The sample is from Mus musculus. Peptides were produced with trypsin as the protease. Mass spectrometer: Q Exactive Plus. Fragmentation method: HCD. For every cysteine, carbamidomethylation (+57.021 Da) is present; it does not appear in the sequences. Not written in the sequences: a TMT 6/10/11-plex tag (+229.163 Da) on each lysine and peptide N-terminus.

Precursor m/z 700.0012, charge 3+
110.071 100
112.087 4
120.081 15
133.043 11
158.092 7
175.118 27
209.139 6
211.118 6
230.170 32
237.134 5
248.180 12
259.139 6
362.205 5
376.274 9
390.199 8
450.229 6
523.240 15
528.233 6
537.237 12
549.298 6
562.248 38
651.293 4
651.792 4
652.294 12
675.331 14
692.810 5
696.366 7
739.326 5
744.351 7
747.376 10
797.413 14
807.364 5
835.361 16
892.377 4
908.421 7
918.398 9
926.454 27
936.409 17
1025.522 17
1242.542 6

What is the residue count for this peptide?
It has 16 residues.

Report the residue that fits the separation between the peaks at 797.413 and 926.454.
The observed gap, 129.041, agrees with the residue mass of glutamate (E), 129.043.

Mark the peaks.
{"y1 +R": 175.118, "y4 +SST": 450.229, "y5 +V": 549.298, "y6 +F": 696.366, "y7 +T": 797.413, "y8 +E": 926.454, "y9 +V": 1025.522, "b1 +C": 390.199, "b3 +GD": 562.248, "b4 +L": 675.331, "b5 +C": 835.361, "b6 +T": 936.409, "b7++ +H": 537.237, "b9++ +VE": 651.293, "y1-NH3": 158.092, "y2-NH3": 259.139, "b6-H2O": 918.398, "b7-H2O++": 528.233, "b10-H2O++": 692.810, "a1": 362.205, "a5": 807.364, "int. HV-CO": 209.139, "int. HV": 237.134, "H immonium": 110.071, "R-NH3 immonium": 112.087, "F immonium": 120.081, "C(cam) immonium": 133.043, "intact tag": 230.170, "b9++ iso1": 651.792}

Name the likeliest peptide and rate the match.
CGDLCTHVETFVSSTR
Reliability: 0.99
Could also be: none